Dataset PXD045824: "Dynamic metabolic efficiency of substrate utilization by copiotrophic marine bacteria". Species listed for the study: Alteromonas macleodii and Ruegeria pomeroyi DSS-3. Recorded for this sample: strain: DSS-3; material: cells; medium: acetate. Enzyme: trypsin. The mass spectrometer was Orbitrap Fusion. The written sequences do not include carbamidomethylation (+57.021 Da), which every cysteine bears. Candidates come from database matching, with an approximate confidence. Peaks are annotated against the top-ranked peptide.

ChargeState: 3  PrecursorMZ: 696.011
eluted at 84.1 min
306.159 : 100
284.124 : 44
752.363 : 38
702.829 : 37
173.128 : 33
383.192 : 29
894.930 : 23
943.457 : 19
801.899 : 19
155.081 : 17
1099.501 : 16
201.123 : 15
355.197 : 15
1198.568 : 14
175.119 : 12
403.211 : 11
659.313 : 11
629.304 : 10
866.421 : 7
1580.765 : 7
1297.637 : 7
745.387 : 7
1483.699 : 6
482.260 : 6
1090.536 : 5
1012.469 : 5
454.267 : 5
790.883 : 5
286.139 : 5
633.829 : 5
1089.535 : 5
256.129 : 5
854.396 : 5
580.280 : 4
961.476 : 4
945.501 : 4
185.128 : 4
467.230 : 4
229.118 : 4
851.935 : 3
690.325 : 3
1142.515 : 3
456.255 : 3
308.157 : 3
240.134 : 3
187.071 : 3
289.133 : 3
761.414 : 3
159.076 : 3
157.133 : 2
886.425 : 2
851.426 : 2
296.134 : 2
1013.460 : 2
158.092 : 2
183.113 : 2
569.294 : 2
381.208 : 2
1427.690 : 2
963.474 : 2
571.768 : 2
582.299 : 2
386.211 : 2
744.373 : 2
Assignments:
155.081  int. PG
157.133  int. LA-28
158.092  y1-17
159.076  int. GT
173.128  a2
175.119  y1
183.113  b2-18
185.128  int. LA
187.071  int. GE
201.123  b2
229.118  int. EV
256.129  int. GTP
284.124  int. PGE
286.139  int. GEV
289.133  y2-17
306.159  y2
355.197  b4
381.208  y6(2+)
383.192  int. PGEV
456.255  int. DRLA
467.230  y8(2+)
482.260  int. PGEVV
569.294  int. PGEVVS
571.768  y10-17(2+)
580.280  y10(2+)
629.304  y18(3+)
659.313  y12(2+)
702.829  y13(2+)
752.363  y14(2+)
761.414  y6
801.899  y15(2+)
866.421  y16(2+)
886.425  y17-17(2+)
894.930  y17(2+)
943.457  y18(2+)
1142.515  y10-17
Matches:
1) SLPGEVVSGTPEGDRLADMR, confident, 99%
Theoretical neutral mass: 2085.0161 Da; Cleavages seen: 12 of 19; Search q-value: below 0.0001; Protein's organism: Ruegeria pomeroyi; Order taken from the database: S1-L2, G9-T10, P11-E12, G13-D14, R15-D18